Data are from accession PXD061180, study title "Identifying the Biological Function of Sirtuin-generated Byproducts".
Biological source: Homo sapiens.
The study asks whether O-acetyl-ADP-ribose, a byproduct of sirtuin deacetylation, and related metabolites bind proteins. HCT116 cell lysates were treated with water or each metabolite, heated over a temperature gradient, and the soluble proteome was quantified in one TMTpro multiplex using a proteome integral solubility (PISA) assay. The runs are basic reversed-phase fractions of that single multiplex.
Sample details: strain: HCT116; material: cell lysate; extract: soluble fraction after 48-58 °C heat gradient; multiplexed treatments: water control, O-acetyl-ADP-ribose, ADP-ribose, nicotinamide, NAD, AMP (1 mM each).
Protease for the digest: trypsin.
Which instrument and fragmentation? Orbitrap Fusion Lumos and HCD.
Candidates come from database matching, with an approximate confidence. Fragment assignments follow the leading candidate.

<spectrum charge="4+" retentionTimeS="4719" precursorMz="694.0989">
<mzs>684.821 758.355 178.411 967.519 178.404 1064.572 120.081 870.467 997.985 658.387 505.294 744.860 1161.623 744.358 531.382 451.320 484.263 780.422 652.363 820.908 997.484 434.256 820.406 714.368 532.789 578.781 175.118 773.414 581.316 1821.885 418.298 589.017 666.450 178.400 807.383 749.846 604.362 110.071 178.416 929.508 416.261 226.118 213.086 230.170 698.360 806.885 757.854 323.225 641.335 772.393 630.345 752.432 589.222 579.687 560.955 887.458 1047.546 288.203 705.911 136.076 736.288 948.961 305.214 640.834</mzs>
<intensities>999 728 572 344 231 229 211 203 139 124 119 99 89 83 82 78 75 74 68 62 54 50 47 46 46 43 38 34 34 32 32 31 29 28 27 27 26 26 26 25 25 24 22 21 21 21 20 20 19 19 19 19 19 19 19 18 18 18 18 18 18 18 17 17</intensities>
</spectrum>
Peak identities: no assignments
Best hit: no peptide assigned
Precursor neutral mass: 2772.366 Da